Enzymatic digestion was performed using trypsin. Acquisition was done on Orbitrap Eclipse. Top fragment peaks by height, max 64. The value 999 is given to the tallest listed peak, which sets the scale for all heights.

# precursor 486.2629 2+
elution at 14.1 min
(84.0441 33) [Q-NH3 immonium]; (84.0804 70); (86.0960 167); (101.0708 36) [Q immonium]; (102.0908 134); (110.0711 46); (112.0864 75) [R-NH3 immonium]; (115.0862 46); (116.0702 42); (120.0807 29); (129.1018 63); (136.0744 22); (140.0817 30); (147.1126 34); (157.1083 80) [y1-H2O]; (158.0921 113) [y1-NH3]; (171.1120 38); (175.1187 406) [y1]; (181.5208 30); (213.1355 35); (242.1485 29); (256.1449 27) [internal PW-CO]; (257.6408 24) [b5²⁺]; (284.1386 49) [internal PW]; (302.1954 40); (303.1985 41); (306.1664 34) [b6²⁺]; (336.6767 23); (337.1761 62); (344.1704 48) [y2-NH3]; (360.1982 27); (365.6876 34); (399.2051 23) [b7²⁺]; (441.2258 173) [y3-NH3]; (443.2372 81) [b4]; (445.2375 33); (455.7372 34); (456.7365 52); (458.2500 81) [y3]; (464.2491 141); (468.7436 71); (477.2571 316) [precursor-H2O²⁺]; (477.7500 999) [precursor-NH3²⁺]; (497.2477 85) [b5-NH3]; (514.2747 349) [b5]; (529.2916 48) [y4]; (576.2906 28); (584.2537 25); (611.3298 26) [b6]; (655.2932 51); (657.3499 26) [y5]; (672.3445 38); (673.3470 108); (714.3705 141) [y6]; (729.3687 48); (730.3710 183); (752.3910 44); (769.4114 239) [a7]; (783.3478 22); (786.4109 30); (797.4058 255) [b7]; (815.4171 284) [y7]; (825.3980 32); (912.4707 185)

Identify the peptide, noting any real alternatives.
{"RTGQAPWR": "99%"}

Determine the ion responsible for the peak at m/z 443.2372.
That's b4 at m/z 443.2372, in other words the first 4 residues (RTGQ), charge 1+.

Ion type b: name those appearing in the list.
b4, b5, b6 and b7.